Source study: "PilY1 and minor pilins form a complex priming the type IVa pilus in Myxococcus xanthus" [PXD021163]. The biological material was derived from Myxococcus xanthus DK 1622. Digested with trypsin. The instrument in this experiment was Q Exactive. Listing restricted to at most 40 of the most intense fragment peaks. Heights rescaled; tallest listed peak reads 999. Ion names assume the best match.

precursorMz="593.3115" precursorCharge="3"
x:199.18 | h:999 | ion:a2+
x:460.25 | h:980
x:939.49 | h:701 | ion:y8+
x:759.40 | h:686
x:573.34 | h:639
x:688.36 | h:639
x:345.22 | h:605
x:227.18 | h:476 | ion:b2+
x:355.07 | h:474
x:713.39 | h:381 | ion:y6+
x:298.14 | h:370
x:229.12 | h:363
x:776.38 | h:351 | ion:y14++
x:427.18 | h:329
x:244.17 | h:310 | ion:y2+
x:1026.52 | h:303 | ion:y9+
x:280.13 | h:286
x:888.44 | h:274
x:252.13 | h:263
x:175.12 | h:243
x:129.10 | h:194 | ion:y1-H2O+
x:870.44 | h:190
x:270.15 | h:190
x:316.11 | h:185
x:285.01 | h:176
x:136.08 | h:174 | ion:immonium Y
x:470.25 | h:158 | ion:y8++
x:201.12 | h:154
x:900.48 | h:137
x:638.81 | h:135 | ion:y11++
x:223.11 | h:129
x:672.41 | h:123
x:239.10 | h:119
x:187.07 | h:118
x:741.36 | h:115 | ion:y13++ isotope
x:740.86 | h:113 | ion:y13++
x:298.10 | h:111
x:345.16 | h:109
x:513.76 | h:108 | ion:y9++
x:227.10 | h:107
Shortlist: {"LLAGFSYSPEPSREPK": "90%"}
PTMs: none
Elemental formula: C81H124N20O25
Calculated mass: 1776.9046 Da
Mass error: +4.5 ppm
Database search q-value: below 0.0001
Protein: OmpA domain protein (MXAN_5598, Q1D0T6)
Residues: 2406-2421
Protein's organism: Myxococcus xanthus
Order taken from the database: G4-F5, S6-Y7, P9-E10, P11-E14, P15-K16